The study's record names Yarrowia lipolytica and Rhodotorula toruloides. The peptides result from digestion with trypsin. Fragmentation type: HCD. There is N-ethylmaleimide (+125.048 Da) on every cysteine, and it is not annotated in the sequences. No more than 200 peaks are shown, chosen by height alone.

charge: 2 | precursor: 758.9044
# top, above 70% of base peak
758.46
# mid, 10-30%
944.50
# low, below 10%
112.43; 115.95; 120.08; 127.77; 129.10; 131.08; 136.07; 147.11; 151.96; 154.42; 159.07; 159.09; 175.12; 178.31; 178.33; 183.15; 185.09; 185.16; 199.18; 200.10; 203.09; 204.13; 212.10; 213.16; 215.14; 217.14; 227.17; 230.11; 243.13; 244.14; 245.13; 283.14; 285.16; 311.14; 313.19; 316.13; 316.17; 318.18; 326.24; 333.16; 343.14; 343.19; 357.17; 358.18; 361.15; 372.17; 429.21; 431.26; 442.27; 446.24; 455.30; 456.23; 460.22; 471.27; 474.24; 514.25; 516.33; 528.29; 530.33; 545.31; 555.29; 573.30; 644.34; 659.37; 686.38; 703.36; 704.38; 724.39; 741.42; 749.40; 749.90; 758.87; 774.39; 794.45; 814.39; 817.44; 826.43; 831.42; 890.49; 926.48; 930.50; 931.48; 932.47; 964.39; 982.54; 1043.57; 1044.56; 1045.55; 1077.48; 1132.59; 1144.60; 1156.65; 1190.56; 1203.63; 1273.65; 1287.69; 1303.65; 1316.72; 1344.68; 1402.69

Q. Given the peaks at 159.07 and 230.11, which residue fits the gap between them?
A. The peaks are 71.04 apart, matching alanine (A) with residue mass 71.04.

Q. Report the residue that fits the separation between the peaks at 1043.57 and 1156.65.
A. gap=113.08; residue=leucine or isoleucine (L/I); residue mass=113.08

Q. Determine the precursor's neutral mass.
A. 1515.794 Da = 2 × (m/z − 1.00728).

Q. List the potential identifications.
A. SAAMLVIGDEVLNGK (confident, 99%)

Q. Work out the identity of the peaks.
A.
y1 147.11
y2 204.13
y3 318.18
y4 431.26
y5 530.33
y6 659.37
y7 774.39
y8 831.42
y9 944.50
y10 1043.57
y11 1156.65
y12 1287.69
y12^2 644.34
b2 159.07
b3 230.11
b4 361.15
b5 474.24
b6 573.30
b7 686.38
y1-18 129.10
y8-17 814.39
y9-18 926.48
b3-18 212.10
b4-18 343.14
b5-18 456.23
b6-18 555.29
a2 131.08
a4 333.16
a5 446.24
a6 545.31
internal LV-28 185.16
internal AM 203.09
internal LV 213.16
internal ML-28 217.14
internal ML 245.13
internal LNG 285.16
internal AML 316.17
internal LVI 326.24